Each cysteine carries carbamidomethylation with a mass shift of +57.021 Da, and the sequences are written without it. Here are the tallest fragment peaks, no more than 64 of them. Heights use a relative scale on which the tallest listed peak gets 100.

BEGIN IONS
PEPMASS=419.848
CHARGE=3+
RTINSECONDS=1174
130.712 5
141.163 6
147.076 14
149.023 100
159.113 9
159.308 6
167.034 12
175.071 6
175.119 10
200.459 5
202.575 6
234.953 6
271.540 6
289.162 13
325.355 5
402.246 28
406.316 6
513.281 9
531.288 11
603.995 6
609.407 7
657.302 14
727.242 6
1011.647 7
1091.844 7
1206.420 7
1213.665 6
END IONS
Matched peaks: y1 (175.12) | y2 (289.16) | y3 (402.25) | y4 (531.29) | b6 (727.24) | y4-H2O (513.28)
Possible peptides:
* GNHECEEINR [90%]
Modifications: only the fixed ones | Chemical formula: C48H76N18O20S | Share of listed intensity explained: 24% | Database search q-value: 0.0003 | Source protein: Serine/threonine-protein phosphatase (EHI_067900, C4LTY6) | Residues: 118-127 | Neutral mass: 1256.522 Da

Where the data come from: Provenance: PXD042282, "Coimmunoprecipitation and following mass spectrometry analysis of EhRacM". The analysed material came from Entamoeba histolytica HM-1:IMSS. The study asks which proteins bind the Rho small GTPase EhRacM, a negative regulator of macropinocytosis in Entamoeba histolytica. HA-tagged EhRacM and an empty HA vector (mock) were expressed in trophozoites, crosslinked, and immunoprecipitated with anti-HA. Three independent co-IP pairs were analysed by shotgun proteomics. Sample details: strain: HM-1:IMSS; material: trophozoites; genotype: HA-EhRacM overexpression; treatment: DSP crosslinking; medium: BIS medium; extract: anti-HA co-immunoprecipitation eluate. Protein digestion was performed with trypsin. Note that the instrument was Orbitrap Fusion Lumos.